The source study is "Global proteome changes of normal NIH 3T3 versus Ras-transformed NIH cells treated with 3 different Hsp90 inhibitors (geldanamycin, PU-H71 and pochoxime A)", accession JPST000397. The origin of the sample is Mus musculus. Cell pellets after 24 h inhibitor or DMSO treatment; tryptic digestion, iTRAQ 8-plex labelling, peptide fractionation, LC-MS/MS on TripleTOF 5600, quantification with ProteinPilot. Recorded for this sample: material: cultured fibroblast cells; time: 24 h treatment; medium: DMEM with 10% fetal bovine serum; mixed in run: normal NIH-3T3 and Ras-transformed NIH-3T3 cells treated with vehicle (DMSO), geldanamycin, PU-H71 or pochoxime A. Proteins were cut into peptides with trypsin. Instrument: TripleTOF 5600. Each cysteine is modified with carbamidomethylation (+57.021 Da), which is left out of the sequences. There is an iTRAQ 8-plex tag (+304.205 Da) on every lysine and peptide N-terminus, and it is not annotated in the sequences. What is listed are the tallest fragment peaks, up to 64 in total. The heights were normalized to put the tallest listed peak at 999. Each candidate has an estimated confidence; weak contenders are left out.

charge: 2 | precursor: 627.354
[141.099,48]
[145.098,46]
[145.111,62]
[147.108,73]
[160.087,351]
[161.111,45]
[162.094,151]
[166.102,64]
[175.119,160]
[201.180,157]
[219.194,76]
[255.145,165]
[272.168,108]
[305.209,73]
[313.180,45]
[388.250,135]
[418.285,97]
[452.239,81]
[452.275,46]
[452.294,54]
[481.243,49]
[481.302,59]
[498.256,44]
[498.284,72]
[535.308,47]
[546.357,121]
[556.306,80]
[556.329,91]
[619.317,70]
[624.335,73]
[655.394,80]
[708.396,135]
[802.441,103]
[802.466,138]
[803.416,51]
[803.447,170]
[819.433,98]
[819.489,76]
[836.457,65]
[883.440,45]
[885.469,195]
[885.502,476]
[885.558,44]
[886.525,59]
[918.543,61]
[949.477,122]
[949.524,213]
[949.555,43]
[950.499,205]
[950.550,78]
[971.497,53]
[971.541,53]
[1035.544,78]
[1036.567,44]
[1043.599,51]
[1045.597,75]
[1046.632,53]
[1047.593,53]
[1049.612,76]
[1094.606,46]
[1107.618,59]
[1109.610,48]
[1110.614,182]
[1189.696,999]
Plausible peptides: {"M[Oxidation]FVGQVPR": "90%"}
PTMs: oxidation on M1; Monoisotopic mass: 1252.6905 Da; From protein: CUGBP Elav-like family member 1 (Celf1, P28659); Organism: Mus musculus; Order not fixed by the main ion series: G4-V6
Labelled peaks: {"175.12": "y1", "272.17": "y2", "556.33": "y5", "655.39": "y6", "802.47": "y7", "255.15": "y2-NH3", "918.54": "b6-CH4SO"}